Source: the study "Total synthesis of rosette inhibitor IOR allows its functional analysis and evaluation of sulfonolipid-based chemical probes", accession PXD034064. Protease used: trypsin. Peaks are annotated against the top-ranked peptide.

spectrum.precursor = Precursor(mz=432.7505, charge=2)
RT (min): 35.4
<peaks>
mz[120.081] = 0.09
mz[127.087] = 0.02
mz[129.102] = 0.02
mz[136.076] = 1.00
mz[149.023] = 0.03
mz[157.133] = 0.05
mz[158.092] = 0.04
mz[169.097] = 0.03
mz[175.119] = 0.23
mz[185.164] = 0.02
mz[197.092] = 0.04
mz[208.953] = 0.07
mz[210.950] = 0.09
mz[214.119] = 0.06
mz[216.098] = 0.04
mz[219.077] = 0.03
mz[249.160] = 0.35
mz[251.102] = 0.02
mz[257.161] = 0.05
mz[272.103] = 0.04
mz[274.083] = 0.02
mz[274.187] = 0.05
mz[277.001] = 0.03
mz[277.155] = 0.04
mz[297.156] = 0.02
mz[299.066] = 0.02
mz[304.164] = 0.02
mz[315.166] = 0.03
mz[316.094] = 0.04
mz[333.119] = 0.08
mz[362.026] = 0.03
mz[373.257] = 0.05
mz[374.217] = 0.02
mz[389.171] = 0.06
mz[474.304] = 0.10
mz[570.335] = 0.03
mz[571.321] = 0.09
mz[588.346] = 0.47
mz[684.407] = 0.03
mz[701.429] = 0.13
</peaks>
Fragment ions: 136.076 Imm-Y; 158.092 y1-17; 175.119 y1; 216.098 NT internal; 249.160 a2; 257.161 y2-17; 274.187 y2; 277.155 b2; 297.156 NTV-18 internal; 315.166 NTV internal; 373.257 y3; 474.304 y4; 570.335 y5-18; 571.321 y5-17; 588.346 y5; 684.407 y6-17; 701.429 y6
Possible peptides: {"YLNTVVR": "99%"}
Molecular formula: C39H65N11O11
Calculated mass: 863.4865 Da
Error: -0.1 ppm
Bonds covered: 6 of 6
Protein match: Aqr protein (PTSG_05437, F2UAF5)
Measured neutral mass: 863.486 Da